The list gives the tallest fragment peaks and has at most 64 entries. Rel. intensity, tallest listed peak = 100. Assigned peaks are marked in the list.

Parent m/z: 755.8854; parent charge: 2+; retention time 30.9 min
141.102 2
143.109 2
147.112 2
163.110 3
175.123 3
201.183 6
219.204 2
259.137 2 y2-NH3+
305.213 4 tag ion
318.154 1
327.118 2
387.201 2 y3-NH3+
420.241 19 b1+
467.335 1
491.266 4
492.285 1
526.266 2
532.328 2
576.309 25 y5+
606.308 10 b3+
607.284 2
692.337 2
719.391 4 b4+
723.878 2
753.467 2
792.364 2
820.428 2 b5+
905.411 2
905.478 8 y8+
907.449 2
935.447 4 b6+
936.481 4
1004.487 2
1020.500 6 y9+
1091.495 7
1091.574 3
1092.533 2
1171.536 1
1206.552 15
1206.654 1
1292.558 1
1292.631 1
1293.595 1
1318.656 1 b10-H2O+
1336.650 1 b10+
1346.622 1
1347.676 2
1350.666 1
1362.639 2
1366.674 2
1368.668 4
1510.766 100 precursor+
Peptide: (+304.21)-DADLTDTAQTR
Reliability: secure
Other contenders: none
Modifications: an iTRAQ 8-plex tag on the N-terminus
Molecular formula: C54[13C]7H103N18[15N]O25
Calculated monoisotopic mass: 1509.7578 Da
Explained intensity: 67%
Bonds covered: 7 of 10
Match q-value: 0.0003
Protein match: GDP-L-fucose synthase (GFUS, Q13630)
Position in protein: 45-55
Observed mass: 1509.756 Da
Stretches of unproven order: T7-T10

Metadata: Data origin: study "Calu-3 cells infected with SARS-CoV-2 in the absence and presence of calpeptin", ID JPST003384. Taxonomy: Homo sapiens. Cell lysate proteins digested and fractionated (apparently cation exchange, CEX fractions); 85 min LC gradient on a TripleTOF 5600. Digestion protease: trypsin. Instrument = TripleTOF 5600.